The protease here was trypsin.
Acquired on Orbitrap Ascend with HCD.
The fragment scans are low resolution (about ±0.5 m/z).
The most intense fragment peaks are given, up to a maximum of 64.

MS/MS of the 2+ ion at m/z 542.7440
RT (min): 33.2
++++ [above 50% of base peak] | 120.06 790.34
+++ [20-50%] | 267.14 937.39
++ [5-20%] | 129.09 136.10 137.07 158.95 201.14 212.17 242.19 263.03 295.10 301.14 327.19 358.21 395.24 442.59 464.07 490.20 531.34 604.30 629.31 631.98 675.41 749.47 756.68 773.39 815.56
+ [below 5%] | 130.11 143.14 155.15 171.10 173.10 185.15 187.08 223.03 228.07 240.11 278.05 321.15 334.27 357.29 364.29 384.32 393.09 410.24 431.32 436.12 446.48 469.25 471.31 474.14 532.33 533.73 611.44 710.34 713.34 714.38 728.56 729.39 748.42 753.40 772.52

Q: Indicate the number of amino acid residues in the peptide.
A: 9 residues in total.

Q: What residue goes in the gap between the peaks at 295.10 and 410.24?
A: With a residue mass of 115.03, aspartate (D) matches the gap of 115.14.

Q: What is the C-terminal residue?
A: K (lysine).

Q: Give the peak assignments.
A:
136.10: immonium Y
155.15: y1
212.17: y2
267.14: a2
295.10: b2
327.19: y3
410.24: b3
469.25: y8^2
490.20: y4
604.30: y5
675.41: y6
773.39: y7-NH3
790.34: y7
937.39: y8

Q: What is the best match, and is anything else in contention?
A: FFDANYDGK(+8) [99%]

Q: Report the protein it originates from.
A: Microtubule-associated protein RP/EB family member 1 (MAPRE1, Q15691), residues 114 to 122; it is shared, with other genes numbering 1.